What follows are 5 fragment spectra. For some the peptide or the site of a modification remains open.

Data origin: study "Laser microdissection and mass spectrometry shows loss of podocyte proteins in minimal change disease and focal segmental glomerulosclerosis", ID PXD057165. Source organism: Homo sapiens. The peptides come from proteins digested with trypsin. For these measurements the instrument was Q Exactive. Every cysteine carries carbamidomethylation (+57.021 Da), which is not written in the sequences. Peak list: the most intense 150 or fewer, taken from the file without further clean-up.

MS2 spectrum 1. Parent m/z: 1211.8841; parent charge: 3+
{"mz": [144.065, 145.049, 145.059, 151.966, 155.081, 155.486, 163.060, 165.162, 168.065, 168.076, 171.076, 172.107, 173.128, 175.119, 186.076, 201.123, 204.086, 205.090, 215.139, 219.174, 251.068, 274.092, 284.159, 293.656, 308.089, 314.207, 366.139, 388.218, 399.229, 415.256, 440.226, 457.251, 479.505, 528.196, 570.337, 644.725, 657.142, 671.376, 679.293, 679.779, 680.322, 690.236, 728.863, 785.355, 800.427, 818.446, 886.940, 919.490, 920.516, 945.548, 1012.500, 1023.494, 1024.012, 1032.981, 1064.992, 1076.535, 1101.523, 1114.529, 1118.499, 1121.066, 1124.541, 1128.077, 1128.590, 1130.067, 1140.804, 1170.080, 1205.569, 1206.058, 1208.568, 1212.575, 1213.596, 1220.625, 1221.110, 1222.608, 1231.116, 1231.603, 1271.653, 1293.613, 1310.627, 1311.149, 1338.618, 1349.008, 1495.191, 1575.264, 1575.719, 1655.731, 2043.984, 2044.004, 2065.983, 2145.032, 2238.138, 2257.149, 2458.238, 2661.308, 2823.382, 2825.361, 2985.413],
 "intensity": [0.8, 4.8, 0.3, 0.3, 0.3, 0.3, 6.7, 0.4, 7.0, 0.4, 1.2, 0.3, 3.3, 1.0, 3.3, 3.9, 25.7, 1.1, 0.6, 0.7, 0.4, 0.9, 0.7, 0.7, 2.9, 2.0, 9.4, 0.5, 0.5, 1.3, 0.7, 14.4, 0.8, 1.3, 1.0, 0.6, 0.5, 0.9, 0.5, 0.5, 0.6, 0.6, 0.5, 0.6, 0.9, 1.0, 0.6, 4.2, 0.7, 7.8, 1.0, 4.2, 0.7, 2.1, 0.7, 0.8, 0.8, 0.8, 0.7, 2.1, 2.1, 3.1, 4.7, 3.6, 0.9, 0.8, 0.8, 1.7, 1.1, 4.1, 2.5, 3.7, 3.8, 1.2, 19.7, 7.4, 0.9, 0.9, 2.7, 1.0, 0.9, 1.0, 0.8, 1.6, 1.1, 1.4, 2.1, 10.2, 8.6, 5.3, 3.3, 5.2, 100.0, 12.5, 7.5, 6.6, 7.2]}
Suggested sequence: not identified

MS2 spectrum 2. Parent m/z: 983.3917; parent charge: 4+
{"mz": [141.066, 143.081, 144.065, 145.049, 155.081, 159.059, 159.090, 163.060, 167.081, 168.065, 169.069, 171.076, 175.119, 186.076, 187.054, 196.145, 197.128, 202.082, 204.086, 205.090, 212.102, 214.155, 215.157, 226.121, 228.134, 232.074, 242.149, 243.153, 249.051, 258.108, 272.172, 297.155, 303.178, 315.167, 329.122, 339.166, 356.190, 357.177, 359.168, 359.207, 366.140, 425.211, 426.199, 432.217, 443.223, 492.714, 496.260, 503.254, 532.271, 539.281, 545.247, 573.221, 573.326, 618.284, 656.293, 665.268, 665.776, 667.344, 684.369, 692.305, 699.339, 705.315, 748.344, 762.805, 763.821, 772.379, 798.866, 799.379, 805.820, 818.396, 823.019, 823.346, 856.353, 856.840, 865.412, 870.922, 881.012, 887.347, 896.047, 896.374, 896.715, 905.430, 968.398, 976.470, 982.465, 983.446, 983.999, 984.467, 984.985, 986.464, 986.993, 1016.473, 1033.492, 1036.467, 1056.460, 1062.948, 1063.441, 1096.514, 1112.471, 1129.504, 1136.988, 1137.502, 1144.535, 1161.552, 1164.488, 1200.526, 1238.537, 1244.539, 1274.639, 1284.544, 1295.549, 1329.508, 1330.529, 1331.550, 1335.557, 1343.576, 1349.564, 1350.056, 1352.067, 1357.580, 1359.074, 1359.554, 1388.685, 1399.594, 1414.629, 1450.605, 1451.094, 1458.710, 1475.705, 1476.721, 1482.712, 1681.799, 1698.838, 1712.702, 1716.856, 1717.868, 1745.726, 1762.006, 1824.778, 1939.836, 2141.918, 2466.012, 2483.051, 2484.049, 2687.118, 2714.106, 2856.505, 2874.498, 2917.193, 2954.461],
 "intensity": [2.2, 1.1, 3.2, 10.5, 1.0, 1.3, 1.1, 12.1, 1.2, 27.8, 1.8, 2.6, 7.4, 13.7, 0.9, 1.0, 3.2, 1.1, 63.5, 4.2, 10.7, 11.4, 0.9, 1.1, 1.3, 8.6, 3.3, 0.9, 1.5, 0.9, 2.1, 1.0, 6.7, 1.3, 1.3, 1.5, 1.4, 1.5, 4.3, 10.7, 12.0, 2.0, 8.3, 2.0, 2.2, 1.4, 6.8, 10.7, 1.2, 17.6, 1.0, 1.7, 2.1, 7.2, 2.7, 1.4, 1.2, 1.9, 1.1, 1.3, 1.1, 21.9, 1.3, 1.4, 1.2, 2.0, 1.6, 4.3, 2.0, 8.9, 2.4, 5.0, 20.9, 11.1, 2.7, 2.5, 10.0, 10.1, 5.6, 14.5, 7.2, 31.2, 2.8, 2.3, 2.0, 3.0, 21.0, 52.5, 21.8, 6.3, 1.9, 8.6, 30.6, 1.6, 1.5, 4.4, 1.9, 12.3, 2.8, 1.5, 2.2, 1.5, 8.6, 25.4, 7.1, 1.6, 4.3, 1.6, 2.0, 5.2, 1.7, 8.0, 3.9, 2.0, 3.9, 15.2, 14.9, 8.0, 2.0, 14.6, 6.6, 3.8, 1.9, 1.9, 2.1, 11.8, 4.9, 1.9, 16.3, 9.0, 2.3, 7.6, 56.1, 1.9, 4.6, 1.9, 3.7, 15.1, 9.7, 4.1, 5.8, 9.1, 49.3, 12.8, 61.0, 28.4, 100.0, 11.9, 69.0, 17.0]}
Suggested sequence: CAPNFWN[Glycan:HexNAc2Hex5]LTSGHGCQPCACHPSR
Confidence in the match: high, 90%
Peaks accounted for:
oxonium HexNAc fragment 144.07
oxonium HexNAc-2H2O 168.07
oxonium HexNAc-2H2O isotope 169.07
y1+ 175.12
oxonium HexNAc-H2O 186.08
oxonium HexNAc 204.09
oxonium HexNAc isotope 205.09
b2+ 232.07
PNF internal 359.17
y3+ 359.21
oxonium HexHexNAc 366.14
y4+ 496.26
PNFW internal 545.25
b5-NH3+ 573.22
y5+ 656.29
PNFWNL internal 772.38
y14++ 805.82
y15++ 856.35
y7+ 887.35
y18++ 1062.95
y18++ isotope 1063.44
y9+ 1112.47
y11+ 1329.51
Y0++ 1357.58
b15-H2O+ 1712.70
y16+ 1824.78
y21-NH3+ 2466.01
y21+ 2483.05
y21+ isotope 2484.05
Y0+ 2714.11
Y1+ 2917.19

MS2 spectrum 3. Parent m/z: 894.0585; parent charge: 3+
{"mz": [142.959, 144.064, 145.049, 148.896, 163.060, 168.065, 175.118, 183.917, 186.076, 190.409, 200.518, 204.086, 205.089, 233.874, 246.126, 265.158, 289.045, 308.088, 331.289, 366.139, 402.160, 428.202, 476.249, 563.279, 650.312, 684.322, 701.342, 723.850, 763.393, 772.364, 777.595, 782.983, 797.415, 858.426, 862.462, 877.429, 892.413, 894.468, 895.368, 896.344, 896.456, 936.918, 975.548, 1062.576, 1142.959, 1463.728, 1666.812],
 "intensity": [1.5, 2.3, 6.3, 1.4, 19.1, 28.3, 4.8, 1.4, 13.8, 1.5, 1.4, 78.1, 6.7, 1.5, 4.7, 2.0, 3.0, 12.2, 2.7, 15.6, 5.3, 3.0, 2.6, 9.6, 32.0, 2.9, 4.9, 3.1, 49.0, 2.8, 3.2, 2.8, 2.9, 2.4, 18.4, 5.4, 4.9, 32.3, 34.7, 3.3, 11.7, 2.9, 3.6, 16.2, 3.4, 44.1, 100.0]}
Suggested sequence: SEN[Glycan:HexNAc2Hex5]ASLVLSSSNQK
Confidence in the match: high, 90%
Peaks accounted for:
oxonium HexNAc fragment 144.06
oxonium HexNAc-2H2O 168.07
oxonium HexNAc-H2O 186.08
oxonium HexNAc 204.09
oxonium HexNAc isotope 205.09
oxonium HexHexNAc 366.14
b4+ 402.16
y4+ 476.25
y5+ 563.28
y6+ 650.31
b7-NH3+ 684.32
b7+ 701.34
y7+ 763.39
y8+ 862.46
y9+ 975.55
y10+ 1062.58
Y0+ 1463.73
Y1+ 1666.81

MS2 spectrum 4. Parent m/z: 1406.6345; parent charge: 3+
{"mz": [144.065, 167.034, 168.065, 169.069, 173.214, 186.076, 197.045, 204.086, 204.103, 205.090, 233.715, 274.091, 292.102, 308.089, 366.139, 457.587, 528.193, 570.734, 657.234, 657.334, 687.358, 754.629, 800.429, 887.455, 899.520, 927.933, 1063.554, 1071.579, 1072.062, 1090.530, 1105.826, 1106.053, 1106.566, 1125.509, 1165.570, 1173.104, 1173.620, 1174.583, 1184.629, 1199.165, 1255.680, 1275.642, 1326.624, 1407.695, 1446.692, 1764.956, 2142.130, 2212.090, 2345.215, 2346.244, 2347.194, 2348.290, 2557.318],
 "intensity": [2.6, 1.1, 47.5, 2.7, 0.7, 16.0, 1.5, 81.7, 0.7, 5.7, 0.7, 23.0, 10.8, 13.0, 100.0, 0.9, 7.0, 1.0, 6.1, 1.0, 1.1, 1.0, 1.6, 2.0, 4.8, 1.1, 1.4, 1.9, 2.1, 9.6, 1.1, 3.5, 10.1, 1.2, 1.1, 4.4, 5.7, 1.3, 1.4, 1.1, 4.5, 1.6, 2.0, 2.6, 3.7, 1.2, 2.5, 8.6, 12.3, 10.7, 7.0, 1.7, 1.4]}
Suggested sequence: SLTQGSLIVGDLAPVN[Glycan:HexNAc4Hex6NeuAc1]GTSQGK
Confidence in the match: high, 90%
Peaks accounted for:
oxonium HexNAc fragment 144.07
oxonium HexNAc-2H2O 168.07
oxonium HexNAc-2H2O isotope 169.07
oxonium HexNAc-H2O 186.08
oxonium HexNAc 204.09
oxonium HexNAc isotope 205.09
oxonium NeuAc-H2O 274.09
oxonium NeuAc 292.10
oxonium HexHexNAc 366.14
oxonium Hex2HexNAc 528.19
oxonium HexHexNAcNeuAc 657.23
b7+ 687.36
y9+ 887.46
b9+ 899.52
b11+ 1071.58
Y1++ 1173.10
b12+ 1184.63
b13+ 1255.68
Y0+ 2142.13
Y1+ 2345.22

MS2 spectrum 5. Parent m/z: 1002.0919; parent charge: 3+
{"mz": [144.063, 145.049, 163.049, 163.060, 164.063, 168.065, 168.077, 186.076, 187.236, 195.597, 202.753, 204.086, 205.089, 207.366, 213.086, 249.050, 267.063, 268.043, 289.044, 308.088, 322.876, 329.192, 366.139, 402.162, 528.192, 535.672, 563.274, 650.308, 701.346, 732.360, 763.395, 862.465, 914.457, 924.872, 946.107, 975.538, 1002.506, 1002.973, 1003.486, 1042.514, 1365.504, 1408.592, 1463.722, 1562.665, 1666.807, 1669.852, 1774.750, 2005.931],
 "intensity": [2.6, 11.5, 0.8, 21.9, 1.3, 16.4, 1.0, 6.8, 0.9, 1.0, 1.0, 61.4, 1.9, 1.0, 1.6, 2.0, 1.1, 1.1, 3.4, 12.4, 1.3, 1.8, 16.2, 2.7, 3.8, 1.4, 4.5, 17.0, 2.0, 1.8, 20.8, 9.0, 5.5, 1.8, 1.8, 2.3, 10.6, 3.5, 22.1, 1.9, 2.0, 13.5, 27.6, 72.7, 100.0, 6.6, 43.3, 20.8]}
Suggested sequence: SEN[Glycan:HexNAc2Hex7]ASLVLSSSNQK
Confidence in the match: high, 90%
Peaks accounted for:
oxonium HexNAc fragment 144.06
oxonium HexNAc-2H2O 168.07
oxonium HexNAc-H2O 186.08
oxonium HexNAc 204.09
oxonium HexNAc isotope 205.09
oxonium HexHexNAc 366.14
b4+ 402.16
oxonium Hex2HexNAc 528.19
y5+ 563.27
y6+ 650.31
b7+ 701.35
Y0++ 732.36
y7+ 763.40
y8+ 862.47
y9+ 975.54
Y0+ 1463.72
Y1+ 1666.81